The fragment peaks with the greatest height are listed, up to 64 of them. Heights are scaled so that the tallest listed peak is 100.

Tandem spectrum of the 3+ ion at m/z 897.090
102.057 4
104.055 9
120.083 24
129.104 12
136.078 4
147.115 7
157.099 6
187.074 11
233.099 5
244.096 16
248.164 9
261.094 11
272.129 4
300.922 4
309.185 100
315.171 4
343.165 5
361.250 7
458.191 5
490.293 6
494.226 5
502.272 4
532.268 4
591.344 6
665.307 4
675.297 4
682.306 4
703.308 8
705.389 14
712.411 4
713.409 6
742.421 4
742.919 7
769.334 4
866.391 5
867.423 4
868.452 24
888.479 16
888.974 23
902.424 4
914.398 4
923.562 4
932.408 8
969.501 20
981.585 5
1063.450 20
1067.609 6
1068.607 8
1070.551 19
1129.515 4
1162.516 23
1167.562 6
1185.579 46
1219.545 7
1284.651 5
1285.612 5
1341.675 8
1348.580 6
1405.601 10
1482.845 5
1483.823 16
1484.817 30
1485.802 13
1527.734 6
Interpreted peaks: {"y1 +K": 147.12, "y2 +T": 248.16, "y3 +L": 361.25, "y4 +E": 490.29, "y5 +T": 591.34, "y6 +N": 705.39, "y7 +Y": 868.45, "y8 +T": 969.50, "y9 +T": 1070.55, "y10 +D": 1185.58, "y11 +V": 1284.65, "y12 +G": 1341.68, "y14 +GE": 1527.73, "b2 +ME": 261.09, "b6": 682.31, "b7 +S": 769.33, "b8 +Y": 932.41, "b9 +M": 1063.45, "b10 +V": 1162.52, "b11 +G": 1219.55, "b12 +E": 1348.58, "b13 +G": 1405.60, "b13++": 703.31, "y1-H2O": 129.10, "y10-H2O": 1167.56, "b8-H2O": 914.40, "b8-NH3++": 458.19, "a2": 233.10, "internal VG": 157.10, "internal GE": 187.07, "internal GEG": 244.10, "internal GVD": 272.13, "internal VGEG": 343.17, "immonium E": 102.06, "immonium M": 104.06, "immonium Y": 136.08}
Possible sequences:
* MELNGHSYMVGEGVDTTYNTELTK: high
Formula: C114H177N29O42S2; Intensity explained: 53%; From protein: Actin-like protein N-terminal domain-containing protein (CKN69_04930, A0A2R8A3S3); Protein positions: 54-77; Measured neutral mass: 2688.248 Da; Order not fixed by the main ion series: M1-E2, L3-H6

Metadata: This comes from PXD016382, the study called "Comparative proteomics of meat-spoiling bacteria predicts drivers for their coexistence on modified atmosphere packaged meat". The sample: material: bacterial cells; medium: meat simulation medium; time: exponential growth phase. Digestion of the proteins employed trypsin. Instrument and fragmentation method: Q Exactive HF-X, HCD.